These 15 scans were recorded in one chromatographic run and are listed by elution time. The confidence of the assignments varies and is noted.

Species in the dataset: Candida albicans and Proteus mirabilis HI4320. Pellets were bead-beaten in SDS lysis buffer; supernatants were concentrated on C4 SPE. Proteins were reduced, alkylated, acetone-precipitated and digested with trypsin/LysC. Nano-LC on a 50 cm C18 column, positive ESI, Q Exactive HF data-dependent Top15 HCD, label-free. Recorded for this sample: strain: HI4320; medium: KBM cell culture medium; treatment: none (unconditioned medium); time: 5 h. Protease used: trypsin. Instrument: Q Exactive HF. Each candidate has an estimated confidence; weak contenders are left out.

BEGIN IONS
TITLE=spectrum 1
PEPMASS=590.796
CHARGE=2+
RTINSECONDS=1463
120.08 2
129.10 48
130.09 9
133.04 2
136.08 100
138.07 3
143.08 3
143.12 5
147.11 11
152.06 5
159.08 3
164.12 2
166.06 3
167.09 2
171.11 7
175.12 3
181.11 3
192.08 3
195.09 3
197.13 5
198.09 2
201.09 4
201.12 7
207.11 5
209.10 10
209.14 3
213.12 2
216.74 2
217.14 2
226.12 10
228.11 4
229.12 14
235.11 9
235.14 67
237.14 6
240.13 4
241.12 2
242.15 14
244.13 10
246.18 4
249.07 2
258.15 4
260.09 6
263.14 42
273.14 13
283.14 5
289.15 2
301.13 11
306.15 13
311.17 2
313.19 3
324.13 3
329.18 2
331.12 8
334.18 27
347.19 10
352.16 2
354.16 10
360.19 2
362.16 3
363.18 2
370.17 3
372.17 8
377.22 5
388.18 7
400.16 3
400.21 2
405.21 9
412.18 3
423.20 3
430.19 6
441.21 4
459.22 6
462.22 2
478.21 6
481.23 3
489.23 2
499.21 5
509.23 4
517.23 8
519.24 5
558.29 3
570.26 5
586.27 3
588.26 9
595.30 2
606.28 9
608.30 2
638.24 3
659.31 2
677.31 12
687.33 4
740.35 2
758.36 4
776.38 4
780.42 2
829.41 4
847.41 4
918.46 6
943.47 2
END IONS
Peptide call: VYAAVASGDKEA
Reliability: 99%
Modified residues: none; Molecular formula: C51H81N13O19; Protein: Small ribosomal subunit protein bS20 (rpsT, B4F2T3); Protein's organism: Proteus mirabilis
Fragment matches:
136.08  Y immonium
143.08  internal AA
143.12  internal AV-CO
159.08  internal AS
171.11  internal AV
201.09  y2-H2O
207.11  internal YA-CO
235.11  internal YA
235.14  a2
240.13  internal KE-H2O
242.15  internal AAV
244.13  internal DK
258.15  internal KE
260.09  internal SGD
263.14  b2
306.15  internal YAA
313.19  internal AAVA
329.18  y3-H2O
331.12  internal ASGD
334.18  b3
347.19  y3
388.18  internal SGDK
405.21  b4
430.19  internal GDKE
462.22  y4
519.24  y5
588.26  y6-H2O
606.28  y6
659.31  y7-H2O
677.31  y7
758.36  y8-H2O
776.38  y8
829.41  y9-H2O
847.41  y9
918.46  y10

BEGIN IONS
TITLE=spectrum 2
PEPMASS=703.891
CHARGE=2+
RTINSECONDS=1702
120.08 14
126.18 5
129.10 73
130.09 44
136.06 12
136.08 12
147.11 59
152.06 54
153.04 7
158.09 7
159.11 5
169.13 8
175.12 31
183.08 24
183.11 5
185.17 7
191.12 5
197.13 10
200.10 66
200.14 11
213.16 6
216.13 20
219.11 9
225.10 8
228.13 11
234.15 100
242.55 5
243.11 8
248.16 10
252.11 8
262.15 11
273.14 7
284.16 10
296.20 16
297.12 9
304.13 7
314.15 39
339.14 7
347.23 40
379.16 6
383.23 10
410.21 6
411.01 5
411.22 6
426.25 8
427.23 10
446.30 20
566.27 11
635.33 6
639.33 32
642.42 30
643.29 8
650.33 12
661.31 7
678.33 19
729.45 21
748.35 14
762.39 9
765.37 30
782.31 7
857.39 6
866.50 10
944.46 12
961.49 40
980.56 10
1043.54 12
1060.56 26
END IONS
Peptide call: AQNLNHSPVVISK
Reliability: 99%
Modified residues: none; Molecular formula: C61H103N19O19; Protein: Type VI secretion system tube protein Hcp (PMI0733, B4ET45); Protein's organism: Proteus mirabilis
Fragment matches:
129.10  y1-H2O
130.09  y1-NH3
147.11  y1
169.13  internal PV-CO
183.08  b2-NH3
185.17  internal VI-CO
197.13  internal PV
200.10  b2
200.14  internal NL-CO
213.16  internal VI
216.13  y2-H2O
225.10  internal HS
228.13  internal NL
234.15  y2
243.11  internal QN
252.11  internal NH
284.16  internal SPV
296.20  internal PVV
297.12  b3-NH3
314.15  b3
339.14  internal NHS
347.23  y3
383.23  internal SPVV
410.21  b4-NH3
427.23  b4
446.30  y4
642.42  y6
661.31  b6-NH3
678.33  b6
729.45  y7
748.35  b7-NH3
765.37  b7
866.50  y8
944.46  b9-NH3
961.49  b9
980.56  y9
1043.54  b10-NH3
1060.56  b10

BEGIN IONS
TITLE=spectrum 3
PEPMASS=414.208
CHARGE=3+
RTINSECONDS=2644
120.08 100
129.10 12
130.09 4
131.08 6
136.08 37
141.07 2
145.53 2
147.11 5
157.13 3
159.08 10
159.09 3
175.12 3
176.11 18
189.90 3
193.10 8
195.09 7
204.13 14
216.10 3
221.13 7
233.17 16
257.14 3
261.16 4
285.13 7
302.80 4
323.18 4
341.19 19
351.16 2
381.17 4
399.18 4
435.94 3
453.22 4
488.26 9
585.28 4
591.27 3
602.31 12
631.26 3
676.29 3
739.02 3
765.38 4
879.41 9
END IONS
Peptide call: IFTGGYNFHGK
Reliability: 99%
Modified residues: none; Molecular formula: C59H81N15O15; Protein: Tripeptide aminopeptidase (I3679_009910, A0ABD5LWR0); Protein's organism: Proteus mirabilis
Fragment matches:
120.08  F immonium
129.10  y1-H2O
130.09  y1-NH3
131.08  internal TG-CO
136.08  Y immonium
141.07  internal TG-H2O
147.11  y1
159.08  internal TG
195.09  internal HG
204.13  y2
216.10  internal TGG
233.17  a2
257.14  internal FH-CO
261.16  b2
285.13  internal FH
323.18  y3-H2O
341.19  y3
399.18  internal NFH
488.26  y4
585.28  y5-NH3
602.31  y5
879.41  y8

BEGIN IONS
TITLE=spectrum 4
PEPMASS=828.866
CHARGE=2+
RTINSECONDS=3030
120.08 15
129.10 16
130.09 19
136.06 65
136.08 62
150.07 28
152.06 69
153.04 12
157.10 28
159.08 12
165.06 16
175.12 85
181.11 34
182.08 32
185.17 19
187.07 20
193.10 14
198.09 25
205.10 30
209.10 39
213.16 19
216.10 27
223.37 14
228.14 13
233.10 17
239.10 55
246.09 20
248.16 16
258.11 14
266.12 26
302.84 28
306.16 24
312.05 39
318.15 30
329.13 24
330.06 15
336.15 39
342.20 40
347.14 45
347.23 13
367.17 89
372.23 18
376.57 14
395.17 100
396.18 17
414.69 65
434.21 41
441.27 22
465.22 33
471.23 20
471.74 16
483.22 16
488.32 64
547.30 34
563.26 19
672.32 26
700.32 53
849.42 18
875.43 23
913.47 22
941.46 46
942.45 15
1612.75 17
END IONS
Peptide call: GEAHPAHQLMNTMGY
Reliability: 99%
Modified residues: none; Molecular formula: C70H105N21O22S2; Protein: 2',3'-cyclic-nucleotide 2'-phosphodiesterase/3'-nucleotidase (cpdB, B4F2Y1); Protein's organism: Proteus mirabilis
Fragment matches:
136.08  Y immonium
159.08  a2
182.08  y1
187.07  b2
239.10  y2
258.11  b3
306.16  internal AHP
329.13  internal MNT-H2O
347.14  internal MNT
367.17  a4
395.17  b4
414.69  b8 2+
434.21  internal PAHQ
471.23  b9 2+
547.30  internal PAHQL
563.26  b6
672.32  a7
700.32  b7
913.47  a9
941.46  b9

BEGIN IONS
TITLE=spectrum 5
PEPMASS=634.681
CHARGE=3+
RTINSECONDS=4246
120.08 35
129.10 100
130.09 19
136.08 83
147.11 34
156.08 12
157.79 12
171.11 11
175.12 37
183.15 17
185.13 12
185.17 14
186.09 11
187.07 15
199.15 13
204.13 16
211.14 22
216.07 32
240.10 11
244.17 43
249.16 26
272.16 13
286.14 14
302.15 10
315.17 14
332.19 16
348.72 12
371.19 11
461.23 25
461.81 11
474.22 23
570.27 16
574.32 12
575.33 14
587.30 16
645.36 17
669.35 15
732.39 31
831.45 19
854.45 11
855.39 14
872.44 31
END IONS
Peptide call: QAHHIVGEVVVSAIEQGK selected as M+1
Reliability: 99%
Modified residues: none; Molecular formula: C83H137N25O26; Protein: Argininosuccinate lyase (argH, B4F1G9); Protein's organism: Proteus mirabilis
Fragment matches:
129.10  y1-H2O
130.09  y1-NH3
147.11  y1
204.13  y2
272.16  internal SAI
315.17  y3-NH3
332.19  y3
371.19  internal IEQ
461.23  y4
474.22  b4
570.27  b5-NH3
574.32  y5
575.33  y5 13C
587.30  b5
645.36  y6
669.35  b6-NH3
732.39  y7
831.45  y8
872.44  b8

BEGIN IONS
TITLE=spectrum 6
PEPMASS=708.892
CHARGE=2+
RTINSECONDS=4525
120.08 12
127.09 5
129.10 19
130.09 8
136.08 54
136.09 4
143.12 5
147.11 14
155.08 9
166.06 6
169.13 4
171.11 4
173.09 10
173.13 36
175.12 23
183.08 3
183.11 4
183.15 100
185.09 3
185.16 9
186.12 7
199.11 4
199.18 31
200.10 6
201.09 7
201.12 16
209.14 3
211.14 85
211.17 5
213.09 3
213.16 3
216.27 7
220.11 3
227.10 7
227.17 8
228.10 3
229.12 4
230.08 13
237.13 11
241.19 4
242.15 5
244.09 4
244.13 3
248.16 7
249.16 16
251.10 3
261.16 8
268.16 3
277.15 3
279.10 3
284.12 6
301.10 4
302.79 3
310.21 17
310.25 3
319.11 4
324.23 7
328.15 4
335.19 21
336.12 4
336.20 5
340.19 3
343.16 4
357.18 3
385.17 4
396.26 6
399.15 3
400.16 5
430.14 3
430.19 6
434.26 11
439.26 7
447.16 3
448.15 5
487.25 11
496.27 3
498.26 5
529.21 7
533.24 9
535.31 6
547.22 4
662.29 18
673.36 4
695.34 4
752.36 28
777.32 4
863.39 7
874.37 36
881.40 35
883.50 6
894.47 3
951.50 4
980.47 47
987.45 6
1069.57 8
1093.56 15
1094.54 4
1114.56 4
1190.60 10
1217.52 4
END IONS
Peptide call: LLPLVEGC[Carbamidomethyl]TVSTK
Reliability: 99%
Modified residues: carbamidomethylation on C8; Molecular formula: C62H109N15O20S; Protein: ATP-dependent protease ATPase subunit HslU (hslU, B4F171); Protein's organism: Proteus mirabilis
Fragment matches:
129.10  y1-H2O
130.09  y1-NH3
147.11  y1
199.18  a2
227.17  b2
248.16  y2
301.10  internal GC[Carbamidomethyl]T-H2O
310.21  internal PLV
319.11  internal GC[Carbamidomethyl]T
324.23  b3
335.19  y3
434.26  y4
439.26  internal PLVE
448.15  internal EGC[Carbamidomethyl]T
496.27  internal PLVEG
535.31  y5
695.34  y6
752.36  y7
863.39  y8-H2O
881.40  y8
980.47  y9
1093.56  y10
1190.60  y11

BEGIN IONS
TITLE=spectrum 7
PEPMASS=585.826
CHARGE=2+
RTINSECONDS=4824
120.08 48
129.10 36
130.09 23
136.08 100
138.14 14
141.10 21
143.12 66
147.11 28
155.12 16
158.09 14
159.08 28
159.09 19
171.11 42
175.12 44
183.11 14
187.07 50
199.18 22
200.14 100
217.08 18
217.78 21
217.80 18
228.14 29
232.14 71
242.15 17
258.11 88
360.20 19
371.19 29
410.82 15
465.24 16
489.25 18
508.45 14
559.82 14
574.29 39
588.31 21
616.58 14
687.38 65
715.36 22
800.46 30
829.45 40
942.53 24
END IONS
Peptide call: GEALIIGIGN[Deamidated]GR
Reliability: 98%
Modified residues: deamidation on N10; Molecular formula: C50H87N15O17; Protein: Probable lipid kinase YegS-like (PMI1591, B4EYA5); Protein's organism: Proteus mirabilis
Fragment matches:
158.09  y1-NH3
159.08  a2
175.12  y1
187.07  b2
228.14  internal GIG
232.14  y2
258.11  b3
371.19  b4
574.29  y6
687.38  y7
800.46  y8

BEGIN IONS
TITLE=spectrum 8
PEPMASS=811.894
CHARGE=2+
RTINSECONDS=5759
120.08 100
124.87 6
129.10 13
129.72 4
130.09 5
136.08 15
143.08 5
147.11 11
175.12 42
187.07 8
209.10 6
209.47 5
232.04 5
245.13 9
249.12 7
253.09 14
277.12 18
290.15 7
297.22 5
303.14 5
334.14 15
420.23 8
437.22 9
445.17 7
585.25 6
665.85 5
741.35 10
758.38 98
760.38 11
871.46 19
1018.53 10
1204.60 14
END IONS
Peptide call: AAFEGEFIPGSNIDR
Reliability: 99%
Modified residues: none; Molecular formula: C72H107N19O24; Protein: Large ribosomal subunit protein uL10 (rplJ, B4EYV1); Protein's organism: Proteus mirabilis
Fragment matches:
120.08  F immonium
143.08  b2
175.12  y1
187.07  internal EG
249.12  internal FE-CO
277.12  internal FE
290.15  b3
334.14  internal FEG
741.35  y7-NH3
758.38  y7
871.46  y8
1018.53  y9
1204.60  y11

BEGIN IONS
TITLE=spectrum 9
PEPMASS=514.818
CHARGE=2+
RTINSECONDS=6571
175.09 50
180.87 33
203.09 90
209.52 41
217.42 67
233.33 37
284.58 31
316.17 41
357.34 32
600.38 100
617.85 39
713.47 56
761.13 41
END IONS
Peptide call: MALIGAALIR
Reliability: 80%
Fragment matches:
175.09  a2
203.09  b2
316.17  b3
600.38  y6
713.47  y7

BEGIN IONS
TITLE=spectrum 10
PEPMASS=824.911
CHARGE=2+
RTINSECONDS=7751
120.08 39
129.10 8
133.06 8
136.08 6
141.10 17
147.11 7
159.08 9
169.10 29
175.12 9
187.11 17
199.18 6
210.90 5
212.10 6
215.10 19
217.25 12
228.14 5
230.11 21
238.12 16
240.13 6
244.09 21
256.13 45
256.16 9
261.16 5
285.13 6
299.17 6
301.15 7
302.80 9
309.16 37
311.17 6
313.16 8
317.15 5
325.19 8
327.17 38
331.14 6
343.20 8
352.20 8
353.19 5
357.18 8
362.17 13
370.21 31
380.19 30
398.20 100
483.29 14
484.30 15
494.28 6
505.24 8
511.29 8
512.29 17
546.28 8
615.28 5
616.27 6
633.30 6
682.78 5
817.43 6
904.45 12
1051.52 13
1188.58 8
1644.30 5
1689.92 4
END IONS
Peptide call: DVFVHFSAIQGN[Ammonia-loss]GFK
Reliability: 65%
Other possibilities: DVFVHFSAIQ[Ammonia-loss]GNGFK 5%
Positional isomers that this scan does not fully resolve.
Fragment matches (top candidate):
120.08  F immonium
129.10  y1-H2O
147.11  y1
187.11  a2
215.10  b2
362.17  b3
505.24  y5
616.27  y6-NH3
633.30  y6
817.43  y8
904.45  y9
1051.52  y10
1188.58  y11

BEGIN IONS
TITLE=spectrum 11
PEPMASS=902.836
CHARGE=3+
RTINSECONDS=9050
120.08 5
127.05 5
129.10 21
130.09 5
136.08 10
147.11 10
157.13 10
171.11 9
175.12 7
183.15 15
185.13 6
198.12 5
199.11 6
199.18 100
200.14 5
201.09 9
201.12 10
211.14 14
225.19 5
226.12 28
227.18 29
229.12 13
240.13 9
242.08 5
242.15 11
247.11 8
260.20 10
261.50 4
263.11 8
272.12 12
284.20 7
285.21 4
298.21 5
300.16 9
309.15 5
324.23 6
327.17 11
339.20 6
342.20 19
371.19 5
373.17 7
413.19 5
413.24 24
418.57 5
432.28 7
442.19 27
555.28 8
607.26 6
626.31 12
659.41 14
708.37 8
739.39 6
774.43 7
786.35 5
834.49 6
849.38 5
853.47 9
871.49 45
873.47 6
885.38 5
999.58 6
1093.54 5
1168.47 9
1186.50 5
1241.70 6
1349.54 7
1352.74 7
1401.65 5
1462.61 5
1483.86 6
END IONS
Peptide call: LIGSDPQTDIALLQIEKPN[Deamidated]NLTAIK
Reliability: 85%
Modified residues: deamidation on N19; Molecular formula: C120H204N30O40; Protein: Protease (degQ, B4EXL6); Protein's organism: Proteus mirabilis
Fragment matches:
129.10  y1-H2O
130.09  y1-NH3
147.11  y1
199.18  a2
227.18  b2
260.20  y2
284.20  b3
298.21  internal IAL
300.16  internal DIA
309.15  internal PQT-H2O
327.17  internal PQT
371.19  internal QIE
373.17  internal IGSD
413.24  internal DIAL
432.28  y4
442.19  internal DPQT
626.31  internal PQTDIA
659.41  y6
774.43  y7
853.47  y8-H2O
871.49  y8
999.58  y9
1093.54  b11-H2O
1241.70  y11
1352.74  y12-NH3

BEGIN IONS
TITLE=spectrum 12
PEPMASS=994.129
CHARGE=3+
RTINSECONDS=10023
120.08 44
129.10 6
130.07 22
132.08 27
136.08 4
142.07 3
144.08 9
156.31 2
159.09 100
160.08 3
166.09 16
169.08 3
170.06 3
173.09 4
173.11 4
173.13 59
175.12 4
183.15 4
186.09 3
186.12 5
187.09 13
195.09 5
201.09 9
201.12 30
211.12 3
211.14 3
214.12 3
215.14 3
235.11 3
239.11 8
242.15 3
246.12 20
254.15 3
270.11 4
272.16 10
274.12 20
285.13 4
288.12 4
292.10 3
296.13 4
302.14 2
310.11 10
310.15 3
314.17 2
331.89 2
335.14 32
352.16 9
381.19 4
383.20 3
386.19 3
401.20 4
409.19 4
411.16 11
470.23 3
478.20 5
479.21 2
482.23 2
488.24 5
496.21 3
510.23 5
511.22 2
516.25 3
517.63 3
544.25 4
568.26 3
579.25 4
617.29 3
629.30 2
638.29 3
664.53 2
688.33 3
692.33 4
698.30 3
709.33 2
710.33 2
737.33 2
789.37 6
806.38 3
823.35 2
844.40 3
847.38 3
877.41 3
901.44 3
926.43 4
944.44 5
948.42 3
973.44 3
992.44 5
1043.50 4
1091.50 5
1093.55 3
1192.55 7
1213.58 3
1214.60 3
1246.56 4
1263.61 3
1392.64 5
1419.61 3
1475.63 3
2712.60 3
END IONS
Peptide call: SLAESFATHFTAELDNANITHGDVSWF
Reliability: 99%
Modified residues: none; Molecular formula: C134H190N34O44; Protein: Glycine--tRNA ligase beta subunit (glyS, B4EZ95); Protein's organism: Proteus mirabilis
Fragment matches:
120.08  F immonium
159.09  W immonium
166.09  y1
173.09  internal AT
173.13  a2
186.09  internal NA
195.09  internal HG
201.09  internal AE
201.12  b2
211.12  internal TH-CO
215.14  internal IT
235.11  internal SF
239.11  internal TH
246.12  internal SW-CO
254.15  b3-H2O
270.11  internal AES-H2O
272.16  b3
274.12  internal SW
285.13  internal HF
288.12  internal AES
296.13  internal THG
310.11  internal HGD
310.15  internal ATH
314.17  internal LAE
352.16  y2
383.20  b4-H2O
401.20  b4
411.16  internal THGD
470.23  b5-H2O
488.24  b5
617.29  b6-H2O
688.33  b7-H2O
789.37  b8-H2O
847.38  y7
926.43  b9-H2O
944.44  b9
948.42  y8
1043.50  y9-H2O
1091.50  b10
1192.55  b11
1246.56  y11
1263.61  b12
1392.64  b13

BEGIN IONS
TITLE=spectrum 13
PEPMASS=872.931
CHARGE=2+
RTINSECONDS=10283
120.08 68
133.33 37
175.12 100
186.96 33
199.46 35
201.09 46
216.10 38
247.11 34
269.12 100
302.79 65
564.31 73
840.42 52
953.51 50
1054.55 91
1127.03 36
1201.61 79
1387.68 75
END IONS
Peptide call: AGGTADAFTLFELFER
Reliability: 90%
Modified residues: none; Molecular formula: C80H117N19O25; Protein: ATP-dependent protease subunit HslV (hslV, B4F172); Protein's organism: Proteus mirabilis
Fragment matches:
120.08  F immonium
175.12  y1
216.10  internal GGT
269.12  b4-H2O
564.31  y4
840.42  y6
953.51  y7
1054.55  y8
1201.61  y9
1387.68  y11

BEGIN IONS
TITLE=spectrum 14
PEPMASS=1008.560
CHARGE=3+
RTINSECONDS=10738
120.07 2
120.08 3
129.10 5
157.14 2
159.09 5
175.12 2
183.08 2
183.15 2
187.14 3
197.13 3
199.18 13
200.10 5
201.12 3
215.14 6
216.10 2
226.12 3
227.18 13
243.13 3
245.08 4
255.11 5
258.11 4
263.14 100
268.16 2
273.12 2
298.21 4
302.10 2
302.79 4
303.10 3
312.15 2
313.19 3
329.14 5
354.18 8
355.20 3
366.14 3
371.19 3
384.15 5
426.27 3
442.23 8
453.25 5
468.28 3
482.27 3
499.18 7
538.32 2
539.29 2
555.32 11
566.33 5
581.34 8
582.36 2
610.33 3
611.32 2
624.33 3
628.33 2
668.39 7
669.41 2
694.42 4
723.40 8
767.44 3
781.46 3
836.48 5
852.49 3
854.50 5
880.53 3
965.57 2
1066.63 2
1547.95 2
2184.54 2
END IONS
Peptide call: IIAQELSVKPQQVLSAITLLDEGNTVPF
Reliability: 90%
Modified residues: none; Molecular formula: C137H227N33O43; Protein: Transcription accessory protein (tex, B4EZJ1); Protein's organism: Proteus mirabilis
Fragment matches:
120.08  F immonium
187.14  internal IT-CO
197.13  internal VP
199.18  a2
200.10  internal AQ
201.12  internal LS
215.14  internal IT
216.10  internal NT
226.12  internal PQ
227.18  b2
243.13  internal EL
245.08  internal DE
255.11  internal GNT-H2O
258.11  internal QE
263.14  y2
273.12  internal GNT
298.21  b3
302.10  internal DEG
313.19  internal IAQ
329.14  internal AQE
354.18  internal PQQ
371.19  internal QEL
426.27  b4
442.23  internal IAQE
453.25  internal PQQV
482.27  internal KPQQ
555.32  b5
566.33  internal PQQVL
836.48  b8-H2O
854.50  b8
965.57  b9-NH3

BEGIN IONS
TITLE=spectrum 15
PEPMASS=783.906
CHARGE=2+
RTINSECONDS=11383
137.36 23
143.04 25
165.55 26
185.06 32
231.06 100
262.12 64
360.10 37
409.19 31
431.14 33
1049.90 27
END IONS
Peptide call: N[Deamidated]DEALELLFNFLK
Reliability: 65%
Fragment matches:
231.06  b2
262.12  internal FN
360.10  b3
409.19  internal FNF
431.14  b4